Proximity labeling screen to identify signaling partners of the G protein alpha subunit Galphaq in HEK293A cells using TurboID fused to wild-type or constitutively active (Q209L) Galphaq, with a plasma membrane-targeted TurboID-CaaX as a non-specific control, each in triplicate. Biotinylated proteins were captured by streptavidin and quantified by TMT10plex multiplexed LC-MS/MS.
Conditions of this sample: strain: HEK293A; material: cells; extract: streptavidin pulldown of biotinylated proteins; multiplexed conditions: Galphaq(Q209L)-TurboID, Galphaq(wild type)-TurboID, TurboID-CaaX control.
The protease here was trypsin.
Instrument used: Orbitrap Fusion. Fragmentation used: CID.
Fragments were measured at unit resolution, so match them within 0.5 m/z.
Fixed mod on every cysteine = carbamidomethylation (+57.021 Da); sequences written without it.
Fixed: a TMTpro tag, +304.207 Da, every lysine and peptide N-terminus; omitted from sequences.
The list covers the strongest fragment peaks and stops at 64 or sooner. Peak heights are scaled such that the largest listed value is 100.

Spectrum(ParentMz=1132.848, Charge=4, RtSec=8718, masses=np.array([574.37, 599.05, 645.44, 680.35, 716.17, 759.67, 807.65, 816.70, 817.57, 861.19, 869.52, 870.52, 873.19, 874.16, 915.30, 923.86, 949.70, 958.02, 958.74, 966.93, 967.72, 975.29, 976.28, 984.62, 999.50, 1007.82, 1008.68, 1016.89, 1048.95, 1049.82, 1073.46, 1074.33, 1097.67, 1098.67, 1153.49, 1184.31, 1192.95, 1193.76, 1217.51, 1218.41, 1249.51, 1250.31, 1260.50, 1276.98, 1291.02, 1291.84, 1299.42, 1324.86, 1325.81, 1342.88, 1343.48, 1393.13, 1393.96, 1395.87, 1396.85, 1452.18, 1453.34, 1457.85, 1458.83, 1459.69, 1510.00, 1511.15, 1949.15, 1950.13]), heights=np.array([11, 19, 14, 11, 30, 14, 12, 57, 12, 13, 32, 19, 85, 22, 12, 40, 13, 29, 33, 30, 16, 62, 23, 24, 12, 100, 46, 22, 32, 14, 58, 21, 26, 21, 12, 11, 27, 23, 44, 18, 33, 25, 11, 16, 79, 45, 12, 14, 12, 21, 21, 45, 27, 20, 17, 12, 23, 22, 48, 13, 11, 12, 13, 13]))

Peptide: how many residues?
Residues: 35.

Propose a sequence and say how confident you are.
KEMAQYASNITSVLCQFPSQQIANILDSHAATLNR
Match confidence: near certain, 99%

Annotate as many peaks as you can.
b10^2: 873.19
b17^2: 1291.02
y18^2: 975.29
b14^2: 1073.46
b9^2: 816.70
y25^2: 1393.13
b16^2: 1217.51
b11^2: 923.86
y22^2: 1249.51
y8: 869.52
y19^2: 1048.95
b7^2: 716.17
y21^2: 1192.95
y10: 1097.67
y9: 984.62
b13^2: 1016.89
y10 iso1: 1098.67
y13: 1395.87
b5^2: 599.05
y8 iso1: 870.52
y13 iso1: 1396.85
y6: 645.44
y12: 1324.86
b8^2: 759.67
y18 iso1: 1950.13
y18: 1949.15
b21^2: 1511.15
y12 iso1: 1325.81
b15^2: 1153.49
y5: 574.37
b6^2: 680.35